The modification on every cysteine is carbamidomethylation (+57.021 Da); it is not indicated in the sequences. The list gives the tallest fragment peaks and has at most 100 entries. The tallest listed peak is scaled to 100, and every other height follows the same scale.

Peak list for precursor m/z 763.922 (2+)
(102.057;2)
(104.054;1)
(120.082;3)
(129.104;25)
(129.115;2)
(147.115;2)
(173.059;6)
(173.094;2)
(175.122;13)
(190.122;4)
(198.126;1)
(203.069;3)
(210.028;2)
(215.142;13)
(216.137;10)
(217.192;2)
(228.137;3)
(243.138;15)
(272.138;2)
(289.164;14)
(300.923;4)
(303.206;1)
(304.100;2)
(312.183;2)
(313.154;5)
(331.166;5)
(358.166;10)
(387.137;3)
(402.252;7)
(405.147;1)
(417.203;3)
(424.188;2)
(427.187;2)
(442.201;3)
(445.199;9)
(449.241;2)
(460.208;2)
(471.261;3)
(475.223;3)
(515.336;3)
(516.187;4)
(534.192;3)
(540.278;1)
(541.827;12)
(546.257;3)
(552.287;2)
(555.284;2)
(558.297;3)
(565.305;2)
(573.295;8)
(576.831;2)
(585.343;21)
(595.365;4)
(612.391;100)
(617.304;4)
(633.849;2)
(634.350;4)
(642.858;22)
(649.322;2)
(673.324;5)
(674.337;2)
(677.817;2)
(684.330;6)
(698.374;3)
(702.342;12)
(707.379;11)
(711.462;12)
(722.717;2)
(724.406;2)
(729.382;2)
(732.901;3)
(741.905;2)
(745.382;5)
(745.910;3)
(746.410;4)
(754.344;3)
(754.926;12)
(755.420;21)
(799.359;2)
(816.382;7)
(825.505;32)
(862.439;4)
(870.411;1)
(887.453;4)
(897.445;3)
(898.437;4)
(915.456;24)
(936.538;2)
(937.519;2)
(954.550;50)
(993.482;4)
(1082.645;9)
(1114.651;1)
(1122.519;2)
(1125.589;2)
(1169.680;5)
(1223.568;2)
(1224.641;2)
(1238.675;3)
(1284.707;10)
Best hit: LEDSKENVPLINR, confident
Modified residues: none
Monoisotopic mass: 1525.8100 Da
Matched intensity: 73%
Cleavages seen: 12 of 12
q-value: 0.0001
Precursor neutral mass: 1525.829 Da
Order not shown by the fragments: none
Assigned peaks: {"102.057": "imm E", "129.115": "imm R", "175.122": "y1", "198.126": "internal SK-H2O", "203.069": "internal DS", "215.142": "a2", "216.137": "internal SK", "228.137": "internal IN", "243.138": "b2", "272.138": "y2-NH3", "289.164": "y2", "313.154": "internal DSK-H2O", "331.166": "internal DSK", "358.166": "b3", "402.252": "y3", "417.203": "a4", "427.187": "b4-H2O", "445.199": "b4", "460.208": "internal EDSK", "471.261": "internal KENV", "515.336": "y4", "541.827": "y9++", "555.284": "b5-H2O", "573.295": "b5", "576.831": "y10-NH3++", "585.343": "y10++", "595.365": "y5-NH3", "612.391": "y5", "633.849": "y11-H2O++", "634.350": "y11-NH3++", "642.858": "y11++", "684.330": "b6-H2O", "698.374": "y12-H2O++", "702.342": "b6", "707.379": "y12++", "711.462": "y6", "799.359": "b7-NH3", "816.382": "b7", "825.505": "y7", "887.453": "a8", "897.445": "b8-H2O", "915.456": "b8", "936.538": "y8-H2O", "937.519": "y8-NH3", "954.550": "y8", "1082.645": "y9", "1125.589": "b10", "1169.680": "y10", "1238.675": "b11", "1284.707": "y11"}

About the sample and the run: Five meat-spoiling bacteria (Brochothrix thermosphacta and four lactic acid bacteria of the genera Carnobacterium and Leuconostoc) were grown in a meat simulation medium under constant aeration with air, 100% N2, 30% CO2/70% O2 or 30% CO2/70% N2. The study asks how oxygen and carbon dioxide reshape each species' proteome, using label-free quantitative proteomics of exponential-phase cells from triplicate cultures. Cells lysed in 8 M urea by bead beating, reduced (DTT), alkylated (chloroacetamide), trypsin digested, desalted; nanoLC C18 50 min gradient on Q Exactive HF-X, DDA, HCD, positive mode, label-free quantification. Digestion was done with trypsin. Spectra were recorded on Q Exactive HF-X using HCD fragmentation.